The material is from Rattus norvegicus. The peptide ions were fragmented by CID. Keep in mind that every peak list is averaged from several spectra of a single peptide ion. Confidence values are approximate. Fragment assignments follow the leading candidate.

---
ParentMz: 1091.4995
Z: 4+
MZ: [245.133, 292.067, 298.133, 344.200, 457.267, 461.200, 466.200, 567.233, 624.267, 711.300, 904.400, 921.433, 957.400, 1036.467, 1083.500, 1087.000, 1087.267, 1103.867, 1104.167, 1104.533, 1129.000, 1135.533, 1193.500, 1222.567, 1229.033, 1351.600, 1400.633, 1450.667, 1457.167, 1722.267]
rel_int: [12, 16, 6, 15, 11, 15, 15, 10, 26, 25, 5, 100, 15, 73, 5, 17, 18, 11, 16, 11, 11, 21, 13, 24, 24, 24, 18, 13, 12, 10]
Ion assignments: y(3) +C[Carbamidomethyl]MR (466.200), y(4) +T (567.233), y(5) +G (624.267), y(6) +S (711.300), y(8) +PL (921.433), y(9) +D (1036.467), y(10) +V (1135.533), y(11) +S (1222.567), y(12) +E (1351.600), y(13) +V (1450.667), b(16)++ (957.400), b(19)++ +TLE (1129.000), b(20)++ +E (1193.500), b(21)++ +A (1229.033), b(24)++ +PFV (1400.633), b(25)++ +I (1457.167), y(8)-NH3 (904.400), parent-H2O++++ (1087.000), parent-NH3++++ (1087.267), int PF (245.133), int PFV (344.200)
Top hit: MC[Carbamidomethyl]PETEEQEDDHLSIVTLEEAPFVIVESVDPLSGTC[Carbamidomethyl]MR (prob. 90%)
Modified residues: carbamidomethylation on C2 and carbamidomethylation on C36 | Matched intensity: 83% | From protein: Glutamate receptor ionotropic, NMDA 2B (Grin2b, Q00960) | Position in protein: 394-431 | Organism: Rattus norvegicus | Residues the ladder does not order: M1-V16, T17-E19, P22-V24, P31-L32, C36-R38